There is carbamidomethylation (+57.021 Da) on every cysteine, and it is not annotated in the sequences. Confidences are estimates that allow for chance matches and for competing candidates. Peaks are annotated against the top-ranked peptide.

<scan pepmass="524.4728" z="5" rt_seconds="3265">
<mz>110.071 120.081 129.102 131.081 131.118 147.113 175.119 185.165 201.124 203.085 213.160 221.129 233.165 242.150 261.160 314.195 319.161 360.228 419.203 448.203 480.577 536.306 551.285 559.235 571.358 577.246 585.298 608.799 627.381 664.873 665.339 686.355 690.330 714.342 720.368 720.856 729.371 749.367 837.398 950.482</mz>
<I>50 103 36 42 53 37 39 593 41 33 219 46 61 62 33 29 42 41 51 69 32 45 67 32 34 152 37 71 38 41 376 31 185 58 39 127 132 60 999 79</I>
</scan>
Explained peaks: 175.12 is y1; 627.38 is y5; 314.20 is y5^2; 536.31 is y9^2; 664.87 is y12^2; 585.30 is b5; 714.34 is b6; 110.07 is Imm-H; 120.08 is Imm-F
Putative peptide: IREEGEQATFETGVHGIHPELIR
Conf.: toss-up
Other contenders: IREEGEQATFETGVHGLHPEIIR - long shot
These differ only by I and L, which have the same mass.
Likely co-fragmented peptide: VIFIEEGDK [z=2] - 147.11 is y1; 213.16 is b2; 319.16 is y3; 360.23 is b3; 448.20 is y4; 577.25 is y5; 690.33 is y6; 837.40 is y7; 950.48 is y8

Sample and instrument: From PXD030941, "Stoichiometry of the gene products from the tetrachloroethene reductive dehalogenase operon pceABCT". Derived from Dehalobacter restrictus. Peptides were produced with trypsin as the protease. Note that the data were acquired on Orbitrap Exploris 480 with HCD fragmentation.